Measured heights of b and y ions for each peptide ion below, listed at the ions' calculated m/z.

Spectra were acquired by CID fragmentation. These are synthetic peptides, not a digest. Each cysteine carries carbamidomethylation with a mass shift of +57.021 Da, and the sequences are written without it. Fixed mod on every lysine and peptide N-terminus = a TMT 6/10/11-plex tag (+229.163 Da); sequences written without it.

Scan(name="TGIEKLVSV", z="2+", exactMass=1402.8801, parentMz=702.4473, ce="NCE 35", mzs=[331.218, 388.239, 494.316, 501.323, 550.858, 600.392, 630.366, 643.908, 774.529, 903.571, 987.624, 1016.655, 1073.677, 1100.708], intensities=[4, 3, 23, 5, 64, 100, 16, 36, 10, 8, 1, 3, 11, 1], ann=["b1", "b2", "b5²⁺", "b3", "b6²⁺", "b7²⁺", "b4", "b8²⁺", "y5", "y6", "b5", "y7", "y8", "b6"])

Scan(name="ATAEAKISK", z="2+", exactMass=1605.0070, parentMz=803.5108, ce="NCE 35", mzs=[301.207, 376.276, 402.255, 463.308, 467.328, 473.292, 502.847, 515.818, 567.368, 572.361, 576.392, 602.335, 602.887, 653.411, 673.372, 933.650, 1004.687, 1030.630, 1133.729, 1143.714, 1204.767, 1230.746, 1305.814], intensities=[5, 100, 26, 22, 4, 45, 71, 9, 19, 35, 27, 23, 22, 41, 25, 16, 30, 35, 21, 22, 15, 26, 20], ann=["b1", "y1", "b2", "y2", "y4²⁺", "b3", "y5²⁺", "b6²⁺", "y6²⁺", "b7²⁺", "y3", "b4", "y7²⁺", "y8²⁺", "b5", "y4", "y5", "b6", "y6", "b7", "y7", "b8", "y8"])

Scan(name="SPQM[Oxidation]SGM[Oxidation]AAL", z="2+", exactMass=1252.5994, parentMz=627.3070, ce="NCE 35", mzs=[274.176, 317.202, 478.233, 542.314, 565.265, 689.349, 712.300, 776.381, 833.402, 937.412, 980.438, 1051.475], intensities=[14, 100, 43, 57, 29, 43, 14, 29, 14, 43, 57, 29], ann=["y3", "b1", "y5", "b3", "y6", "b4", "y7", "b5", "b6", "y9", "b7", "b8"])

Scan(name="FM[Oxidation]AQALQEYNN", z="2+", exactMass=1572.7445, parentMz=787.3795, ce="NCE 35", mzs=[247.104, 377.239, 410.167, 524.274, 539.210, 595.311, 667.268, 723.370, 780.352, 794.407, 851.389, 907.491, 979.448, 1035.549, 1050.485, 1164.592, 1197.521, 1327.655], intensities=[11, 2, 19, 7, 29, 9, 42, 40, 7, 22, 17, 100, 5, 98, 3, 61, 3, 44], ann=["y2", "b1", "y3", "b2", "y4", "b3", "y5", "b4", "y6", "b5", "y7", "b6", "y8", "b7", "y9", "b8", "y10", "b9"])

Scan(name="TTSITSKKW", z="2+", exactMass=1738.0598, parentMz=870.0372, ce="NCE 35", mzs=[331.218, 432.266, 503.826, 519.298, 554.350, 562.355, 589.363, 610.892, 632.382, 654.408, 704.932, 733.429, 767.992, 820.461, 919.613, 1006.645, 1107.693, 1177.719, 1220.777, 1307.809, 1408.856], intensities=[7, 8, 3, 18, 8, 19, 7, 6, 17, 5, 17, 17, 100, 11, 12, 27, 45, 13, 12, 21, 18], ann=["b1", "b2", "y4²⁺", "b3", "y5²⁺", "y2", "b7²⁺", "y6²⁺", "b4", "y7²⁺", "y8²⁺", "b5", "b8²⁺", "b6", "y3", "y4", "y5", "b7", "y6", "y7", "y8"])

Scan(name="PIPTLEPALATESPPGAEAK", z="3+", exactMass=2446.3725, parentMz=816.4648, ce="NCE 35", mzs=[352.711, 376.276, 401.237, 440.307, 447.313, 449.763, 493.279, 557.801, 576.355, 608.325, 638.407, 643.843, 647.393, 700.385, 704.414, 735.904, 751.492, 784.430, 801.467, 848.951, 880.534, 898.520, 905.493, 977.587, 985.552, 1004.544, 1048.624, 1061.086, 1114.594, 1161.708, 1215.642, 1232.745, 1462.835, 1549.867], intensities=[4, 30, 7, 11, 15, 70, 17, 2, 22, 7, 4, 9, 7, 11, 11, 26, 15, 59, 54, 7, 30, 100, 7, 4, 41, 15, 9, 4, 7, 11, 4, 15, 7, 17], ann=["y5²⁺", "y1", "y6²⁺", "b2", "y2", "y7²⁺", "y8²⁺", "y9²⁺", "y3", "y10²⁺", "b4", "y11²⁺", "y4", "y12²⁺", "y5", "y13²⁺", "b5", "y14²⁺", "y6", "y15²⁺", "b6", "y7", "y16²⁺", "b7", "y8", "y18²⁺", "b8", "y19²⁺", "y9", "b9", "y10", "b10", "b12", "b13"])

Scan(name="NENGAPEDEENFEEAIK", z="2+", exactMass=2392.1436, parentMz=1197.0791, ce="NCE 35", mzs=[344.213, 376.276, 473.256, 489.360, 560.397, 587.299, 644.320, 669.343, 689.440, 715.357, 812.410, 818.482, 941.453, 965.551, 1056.479, 1079.593, 1185.522, 1208.636, 1314.565, 1337.679, 1428.608, 1452.706, 1575.676, 1581.748, 1678.801, 1704.719, 1749.838, 1806.859, 1833.761, 1904.798, 1920.902], intensities=[4, 25, 17, 18, 29, 24, 35, 2, 26, 97, 4, 11, 20, 18, 98, 25, 5, 10, 19, 81, 13, 22, 8, 3, 100, 14, 4, 13, 17, 13, 8], ann=["b1", "y1", "b2", "y2", "y3", "b3", "b4", "y9²⁺", "y4", "b5", "b6", "y5", "b7", "y6", "b8", "y7", "b9", "y8", "b10", "y9", "b11", "y10", "b12", "y11", "y12", "b13", "y13", "y14", "b14", "b15", "y15"])

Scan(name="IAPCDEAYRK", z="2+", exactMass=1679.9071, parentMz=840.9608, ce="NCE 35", mzs=[343.254, 376.276, 414.291, 448.264, 505.777, 532.377, 634.319, 653.327, 669.837, 671.375, 695.440, 766.477, 786.402, 895.520, 915.444, 986.481, 1010.547, 1149.545, 1170.578, 1267.630, 1305.646, 1338.667], intensities=[22, 14, 28, 3, 1, 3, 12, 5, 13, 2, 2, 20, 100, 61, 9, 1, 4, 2, 2, 58, 15, 37], ann=["b1", "y1", "b2", "y5²⁺", "y6²⁺", "y2", "y8²⁺", "b9²⁺", "y9²⁺", "b4", "y3", "y4", "b5", "y5", "b6", "b7", "y6", "b8", "y7", "y8", "b9", "y9"])